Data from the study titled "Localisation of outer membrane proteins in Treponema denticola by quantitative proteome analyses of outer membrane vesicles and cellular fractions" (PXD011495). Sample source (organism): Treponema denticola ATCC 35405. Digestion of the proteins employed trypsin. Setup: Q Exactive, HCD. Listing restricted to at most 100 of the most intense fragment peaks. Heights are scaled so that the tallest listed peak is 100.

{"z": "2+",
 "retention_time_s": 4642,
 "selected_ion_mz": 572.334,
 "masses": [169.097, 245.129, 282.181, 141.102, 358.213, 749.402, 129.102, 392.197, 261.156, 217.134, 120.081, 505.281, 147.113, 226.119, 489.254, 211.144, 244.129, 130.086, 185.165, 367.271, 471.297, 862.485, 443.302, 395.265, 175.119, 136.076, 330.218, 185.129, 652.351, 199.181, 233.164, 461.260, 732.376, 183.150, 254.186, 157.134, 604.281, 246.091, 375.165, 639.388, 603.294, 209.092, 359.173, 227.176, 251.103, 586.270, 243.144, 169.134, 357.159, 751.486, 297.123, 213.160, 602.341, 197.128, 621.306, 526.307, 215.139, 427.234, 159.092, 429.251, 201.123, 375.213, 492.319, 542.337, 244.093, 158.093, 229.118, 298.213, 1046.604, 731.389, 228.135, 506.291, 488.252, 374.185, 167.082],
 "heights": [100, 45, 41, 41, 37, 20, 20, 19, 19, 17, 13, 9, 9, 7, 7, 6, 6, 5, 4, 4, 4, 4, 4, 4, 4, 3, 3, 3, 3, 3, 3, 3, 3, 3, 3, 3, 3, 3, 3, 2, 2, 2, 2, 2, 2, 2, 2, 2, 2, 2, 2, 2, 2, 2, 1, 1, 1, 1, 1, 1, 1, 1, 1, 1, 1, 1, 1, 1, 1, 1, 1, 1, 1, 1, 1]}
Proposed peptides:
#1 PAILPFIMNK 0.99
Modifications: none; Formula: C55H90N12O12S; Bonds covered: 9 of 9; Protein: Acetate kinase (ackA, Q73P66); Protein positions: 247-256; Taxon: Treponema denticola; Measured neutral mass: 1142.653 Da; Cleavage: one end was not made by the enzyme
Ions assigned:
120.08: F immonium
129.10: y1-H2O
130.09: y1-NH3
141.10: a2
147.11: y1
157.13: internal AI-CO
169.10: b2
183.15: internal LP-CO
185.13: internal AI
199.18: internal IL-CO
211.14: internal LP
217.13: internal PF-CO
227.18: internal IL
243.14: y2-H2O
244.13: y2-NH3
245.13: internal PF
246.09: internal MN
254.19: a3
261.16: y2
282.18: b3
298.21: internal AIL
358.21: internal LPF
359.17: internal IMN
367.27: a4
374.19: y3-H2O
392.20: y3
395.27: b4
471.30: internal ILPF
488.25: y4-NH3
489.25: internal PFIM
492.32: b5
505.28: y4
603.29: internal PFIMN
639.39: b6
652.35: y5
732.38: y6-NH3
749.40: y6
862.49: y7
1046.60: y9